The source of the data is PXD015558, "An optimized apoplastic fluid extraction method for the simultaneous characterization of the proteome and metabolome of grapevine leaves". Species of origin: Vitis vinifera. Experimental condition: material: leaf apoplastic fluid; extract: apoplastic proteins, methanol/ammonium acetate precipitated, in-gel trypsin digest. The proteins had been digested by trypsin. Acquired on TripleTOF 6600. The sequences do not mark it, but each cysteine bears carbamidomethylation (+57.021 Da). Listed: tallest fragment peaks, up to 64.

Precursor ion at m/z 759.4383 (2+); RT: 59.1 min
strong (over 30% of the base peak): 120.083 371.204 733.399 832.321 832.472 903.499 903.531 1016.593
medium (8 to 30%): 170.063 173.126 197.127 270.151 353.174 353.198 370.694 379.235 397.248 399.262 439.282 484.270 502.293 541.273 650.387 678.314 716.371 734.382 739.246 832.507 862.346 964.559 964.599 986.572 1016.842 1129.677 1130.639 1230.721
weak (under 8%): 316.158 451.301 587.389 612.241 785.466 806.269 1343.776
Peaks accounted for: 733.399: y6 | 832.472: y7 | 903.499: y8 | 1016.593: y9 | 1129.677: y10 | 502.293: b5 | 785.466: b8 | 1230.721: b12 | 1343.776: b13 | 716.371: y6-NH3 | 270.151: b3-H2O | 371.204: b4-H2O | 484.270: b5-H2O | 197.127: int(VP) | 399.262: int(TLLA) | 120.083: immonium F
Sequence: SSLTLLAVPNSFLR
Certainty: firm, 99%
Chemical formula: C69H116N18O20
Monoisotopic mass: 1516.8613 Da
Share of listed intensity explained: 54%
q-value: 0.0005
Precursor neutral mass: 1516.862 Da